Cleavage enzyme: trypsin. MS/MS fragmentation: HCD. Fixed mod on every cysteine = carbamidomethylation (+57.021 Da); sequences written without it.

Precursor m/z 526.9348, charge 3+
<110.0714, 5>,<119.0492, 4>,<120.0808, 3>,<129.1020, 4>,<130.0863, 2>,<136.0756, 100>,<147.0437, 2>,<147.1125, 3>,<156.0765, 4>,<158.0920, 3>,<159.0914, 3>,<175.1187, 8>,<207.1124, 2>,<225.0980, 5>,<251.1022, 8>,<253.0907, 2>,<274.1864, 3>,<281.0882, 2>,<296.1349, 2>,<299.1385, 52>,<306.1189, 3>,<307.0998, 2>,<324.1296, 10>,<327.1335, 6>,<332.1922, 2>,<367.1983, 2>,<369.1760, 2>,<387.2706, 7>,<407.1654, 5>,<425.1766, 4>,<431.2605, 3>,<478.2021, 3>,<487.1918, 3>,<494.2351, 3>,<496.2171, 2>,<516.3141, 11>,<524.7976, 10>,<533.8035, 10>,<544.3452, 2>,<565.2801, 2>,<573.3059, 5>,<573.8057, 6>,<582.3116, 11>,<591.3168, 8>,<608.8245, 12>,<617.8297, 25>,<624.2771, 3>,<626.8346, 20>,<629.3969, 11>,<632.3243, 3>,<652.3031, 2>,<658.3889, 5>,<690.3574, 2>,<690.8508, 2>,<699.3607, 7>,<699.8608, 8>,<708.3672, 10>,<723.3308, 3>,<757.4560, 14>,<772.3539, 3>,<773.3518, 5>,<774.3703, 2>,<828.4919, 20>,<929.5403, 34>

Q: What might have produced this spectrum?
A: YYAN[+0.9840]HTAQIEIVR (99%)

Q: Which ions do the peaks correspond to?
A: 175.1187 y1, 274.1864 y2, 387.2706 y3, 516.3141 y4, 629.3969 y5, 757.4560 y6, 828.4919 y7, 929.5403 y8, 533.8035 y9^2, 591.3168 y10^2, 626.8346 y11^2, 708.3672 y12^2, 327.1335 b2, 158.0920 y1-NH3, 524.7976 y9-H2O^2, 582.3116 y10-H2O^2, 617.8297 y11-H2O^2, 699.3607 y12-H2O^2, 299.1385 a2, 225.0980 int. N[+0.9840]H-CO, 253.0907 int. N[+0.9840]H, 324.1296 int. AN[+0.9840]H, 425.1766 int. AN[+0.9840]HT, 487.1918 int. YAN[+0.9840]H, 110.0714 imm(H), 136.0756 imm(Y), 699.8608 y12-H2O^2+i